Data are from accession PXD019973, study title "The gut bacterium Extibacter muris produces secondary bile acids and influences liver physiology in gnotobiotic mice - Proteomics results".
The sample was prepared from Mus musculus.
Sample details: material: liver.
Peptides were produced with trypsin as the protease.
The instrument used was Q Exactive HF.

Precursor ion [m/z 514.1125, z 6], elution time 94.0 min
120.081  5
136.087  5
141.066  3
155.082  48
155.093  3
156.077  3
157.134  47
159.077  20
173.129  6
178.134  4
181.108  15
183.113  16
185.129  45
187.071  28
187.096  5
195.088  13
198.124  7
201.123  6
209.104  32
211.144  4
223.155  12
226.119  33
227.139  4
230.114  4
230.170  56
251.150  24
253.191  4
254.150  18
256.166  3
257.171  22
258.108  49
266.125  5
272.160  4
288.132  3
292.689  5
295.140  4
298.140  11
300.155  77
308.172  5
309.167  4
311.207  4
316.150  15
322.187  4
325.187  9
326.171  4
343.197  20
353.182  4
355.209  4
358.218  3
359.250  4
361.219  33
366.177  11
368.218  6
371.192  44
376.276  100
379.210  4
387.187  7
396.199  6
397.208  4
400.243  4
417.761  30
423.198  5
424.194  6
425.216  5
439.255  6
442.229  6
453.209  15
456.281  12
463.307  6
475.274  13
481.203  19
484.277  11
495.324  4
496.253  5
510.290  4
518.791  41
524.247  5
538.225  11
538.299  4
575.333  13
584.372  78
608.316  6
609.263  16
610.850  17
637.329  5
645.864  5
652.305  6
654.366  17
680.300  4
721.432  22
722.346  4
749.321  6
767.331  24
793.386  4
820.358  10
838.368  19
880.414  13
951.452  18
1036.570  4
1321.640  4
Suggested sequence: IADALASAAGHLDDLPGALSALSDLHAHK(tmt) (near certain)
PTMs: a TMT 6/10/11-plex tag on K29
Calculated monoisotopic mass: 3078.6301 Da
Mass error: +0.4 ppm
Bond coverage: 15 of 28
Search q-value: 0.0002
Source protein: Alpha-globin (Hbat1, A8DUV1)
Protein's organism: Mus musculus
Measured neutral mass: 3078.631 Da
Stretches of unproven order: I1-A2, A6-D14, L15-L19
Fragment ions:
int. AS-18: 141.066
int. PG: 155.082
a2: 157.134
int. AS: 159.077
int. LS-28: 173.129
int. HA-28: 181.108
int. LS-18: 183.113
b2: 185.129
int. AD: 187.071
int. GH: 195.088
int. LS: 201.123
int. HA: 209.104
int. LP: 211.144
int. HL-28: 223.155
int. PGA: 226.119
int. ASA: 230.114
tag ion: 230.170
int. HL: 251.150
int. ALA: 256.166
y2(2+): 257.171
int. ADA: 258.108
int. AGH: 266.125
a3: 272.160
y3(2+): 292.689
int. LSD-18: 298.140
b3: 300.155
int. GHL: 308.172
int. LSD: 316.150
int. LHA: 322.187
int. DLP: 326.171
a4: 343.197
b4-18: 353.182
y1-17: 359.250
y4(2+): 361.219
int. HLD: 366.177
b4: 371.192
y1: 376.276
int. AGHL: 379.210
int. ALSD: 387.187
y5(2+): 417.761
int. GHLD: 423.198
int. SDLH: 453.209
a5: 456.281
y6(2+): 475.274
int. HLDD: 481.203
b5: 484.277
y2-18: 495.324
y7(2+): 518.791
y8(2+): 575.333
y3: 584.372
y9(2+): 610.850
y10(2+): 654.366
y4: 721.432
y7: 1036.570
b14: 1321.640